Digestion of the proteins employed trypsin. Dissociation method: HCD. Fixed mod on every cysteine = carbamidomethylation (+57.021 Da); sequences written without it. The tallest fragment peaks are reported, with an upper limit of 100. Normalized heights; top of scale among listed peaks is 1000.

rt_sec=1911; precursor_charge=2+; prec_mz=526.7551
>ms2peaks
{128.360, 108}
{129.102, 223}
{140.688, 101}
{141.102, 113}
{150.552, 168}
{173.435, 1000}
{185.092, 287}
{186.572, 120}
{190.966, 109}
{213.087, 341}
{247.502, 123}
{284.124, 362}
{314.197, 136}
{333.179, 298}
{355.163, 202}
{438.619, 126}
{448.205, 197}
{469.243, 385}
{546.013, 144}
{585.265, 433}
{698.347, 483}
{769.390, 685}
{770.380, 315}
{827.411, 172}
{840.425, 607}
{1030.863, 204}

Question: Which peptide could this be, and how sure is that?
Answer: DPAALHDGEK
Confidence: 99%
Could also be: none

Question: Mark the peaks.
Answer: 333.179 y3, 448.205 y4, 585.265 y5, 698.347 y6, 769.390 y7, 840.425 y8, 469.243 y9^2+, 213.087 b2, 284.124 b3, 355.163 b4, 129.102 y1-18, 185.092 a2

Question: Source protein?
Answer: Calmodulin-regulated spectrin-associated protein 1 (Camsap1, A2AHC3), residues 979 to 988.